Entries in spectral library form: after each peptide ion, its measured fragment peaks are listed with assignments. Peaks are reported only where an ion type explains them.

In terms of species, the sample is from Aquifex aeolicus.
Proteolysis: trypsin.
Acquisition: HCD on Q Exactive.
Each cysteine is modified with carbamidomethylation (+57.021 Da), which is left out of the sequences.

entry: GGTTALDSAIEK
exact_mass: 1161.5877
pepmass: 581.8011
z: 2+
198.087 = 13.7 "b3-H2O"
216.098 = 18.8 "b3"
258.144 = 22.5 "y2-H2O"
276.156 = 20.6 "y2"
299.135 = 22.7 "b4-H2O"
370.171 = 22.2 "b5-H2O"
389.239 = 15.4 "y3"
547.314 = 31.4 "y5"
572.791 = 9.5 "precursor-H2O++"
662.333 = 66.8 "y6"
775.419 = 100.0 "y7"
846.456 = 80.9 "y8"
947.501 = 29.0 "y9"
//
Confidence: very high, 99%

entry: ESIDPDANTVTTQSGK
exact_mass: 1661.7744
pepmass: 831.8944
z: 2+
173.128 = 4.0 "internal SI-CO"
185.092 = 5.9 "internal DP-CO"
189.087 = 9.9 "a2"
199.071 = 16.8 "b2-H2O"
201.124 = 4.5 "internal SI"
204.134 = 6.2 "y2"
213.087 = 13.8 "internal DP"
217.081 = 21.8 "b2"
229.119 = 10.1 "internal ID"
284.125 = 8.9 "internal PDA"
291.166 = 15.7 "y3"
312.155 = 25.4 "b3-H2O"
316.150 = 7.1 "internal SID"
328.114 = 7.4 "internal DPD"
330.167 = 4.0 "b3"
398.165 = 9.4 "internal PDAN"
419.226 = 8.5 "y4"
427.182 = 13.9 "b4-H2O"
445.195 = 10.3 "b4"
499.215 = 3.5 "internal PDANT"
520.274 = 15.4 "y5"
598.283 = 3.2 "internal PDANTV"
600.800 = 6.7 "y12-H2O++"
601.295 = 7.9 "y12-NH3++"
609.802 = 51.7 "y12++"
621.321 = 34.5 "y6"
639.265 = 2.9 "b6-H2O"
658.313 = 2.8 "y13-H2O++"
658.809 = 3.3 "y13-NH3++"
667.324 = 6.0 "y13++"
710.300 = 2.8 "b7-H2O"
720.388 = 21.8 "y7"
821.437 = 21.1 "y8"
918.461 = 4.7 "y9-NH3"
935.477 = 24.4 "y9"
1006.517 = 24.8 "y10"
1104.519 = 2.9 "y11-NH3"
1121.531 = 12.8 "y11"
1200.602 = 4.4 "y12-H2O"
1201.582 = 8.0 "y12-NH3"
1218.596 = 100.0 "y12"
1315.607 = 3.0 "y13-H2O"
1333.621 = 30.3 "y13"
//
Confidence: very high, 99%

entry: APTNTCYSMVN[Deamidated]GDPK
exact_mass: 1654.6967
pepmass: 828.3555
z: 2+
169.097 = 9.9 "b2"
171.113 = 2.3 "internal PT-CO"
199.108 = 3.4 "internal PT"
216.098 = 3.2 "internal TN"
226.155 = 13.1 "y2-H2O"
244.165 = 100.0 "y2"
252.134 = 1.9 "b3-H2O"
270.145 = 4.7 "b3"
295.140 = 2.9 "internal PTN-H2O"
313.150 = 4.9 "internal PTN"
359.193 = 1.8 "y3"
366.178 = 1.9 "b4-H2O"
384.188 = 4.8 "b4"
387.151 = 2.9 "internal VN[Deamidated]GD"
414.197 = 3.5 "internal PTNT"
416.213 = 10.6 "y4"
467.225 = 3.0 "b5-H2O"
485.236 = 5.1 "b5"
531.241 = 25.3 "y5"
574.227 = 1.6 "internal PTNTC"
628.244 = 1.5 "b6-NH3"
630.309 = 6.8 "y6"
645.269 = 2.6 "b6"
735.306 = 1.8 "y13-H2O++"
737.292 = 2.3 "internal PTNTCY"
761.351 = 4.2 "y7"
780.339 = 1.5 "a7"
784.327 = 3.0 "y14-NH3++"
791.301 = 2.3 "b7-NH3"
792.836 = 6.3 "y14++"
808.325 = 3.1 "b7"
819.353 = 2.6 "precursor-H2O++"
819.846 = 4.0 "precursor-NH3++"
848.381 = 10.7 "y8"
878.334 = 1.9 "b8-NH3"
895.360 = 2.1 "b8"
1008.393 = 2.4 "b9-H2O"
1009.384 = 2.6 "b9-NH3"
1011.447 = 9.1 "y9"
1026.402 = 3.1 "b9"
1107.449 = 2.1 "b10-H2O"
1108.446 = 3.3 "b10-NH3"
1125.470 = 4.7 "b10"
1171.476 = 10.1 "y10"
1240.496 = 2.5 "b11"
1272.521 = 7.9 "y11"
1386.566 = 5.7 "y12"
1394.543 = 2.1 "b13-H2O"
1395.521 = 3.3 "b13-NH3"
1412.545 = 10.2 "b13"
1487.614 = 6.8 "y13"
//
Confidence: very high, 99%

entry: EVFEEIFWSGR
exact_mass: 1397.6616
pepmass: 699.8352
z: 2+
159.091 = 6.0 "imm. W"
175.119 = 10.2 "y1"
201.123 = 79.3 "a2"
211.107 = 10.8 "b2-H2O"
215.138 = 11.4 "internal EI-CO"
229.118 = 41.4 "b2"
232.141 = 9.5 "y2"
233.165 = 6.6 "internal IF-CO"
241.081 = 4.1 "internal EE-H2O"
243.133 = 11.9 "internal EI"
249.123 = 18.1 "internal FE-CO"
259.091 = 15.7 "internal EE"
261.159 = 6.8 "internal IF"
277.118 = 45.7 "internal FE"
319.172 = 27.8 "y3"
358.176 = 18.4 "b3-H2O"
372.179 = 6.7 "internal EEI"
376.187 = 8.2 "b3"
388.150 = 5.1 "internal FEE-H2O"
406.160 = 33.2 "internal FEE"
487.218 = 10.0 "b4-H2O"
505.251 = 47.3 "y4"
519.245 = 6.4 "internal FEEI"
616.260 = 8.9 "b5-H2O"
635.295 = 4.7 "y5-NH3"
652.320 = 100.0 "y5"
765.403 = 63.8 "y6"
894.445 = 75.1 "y7"
1005.474 = 7.7 "y8-H2O"
1023.488 = 58.8 "y8"
1170.558 = 76.3 "y9"
//
Confidence: very high, 99%

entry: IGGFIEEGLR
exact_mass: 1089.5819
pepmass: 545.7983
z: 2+
171.113 = 33.3 "b2"
175.119 = 20.6 "y1"
228.134 = 26.1 "b3"
233.164 = 8.0 "internal FI-CO"
261.158 = 6.7 "internal FI"
262.118 = 8.3 "internal GGF"
345.224 = 12.3 "y3"
347.208 = 21.9 "a4"
375.202 = 11.8 "b4"
474.267 = 14.7 "y4"
585.301 = 4.8 "y5-H2O"
603.309 = 43.9 "y5"
716.394 = 45.8 "y6"
920.485 = 61.9 "y8"
977.504 = 100.0 "y9"
//
Confidence: very high, 99%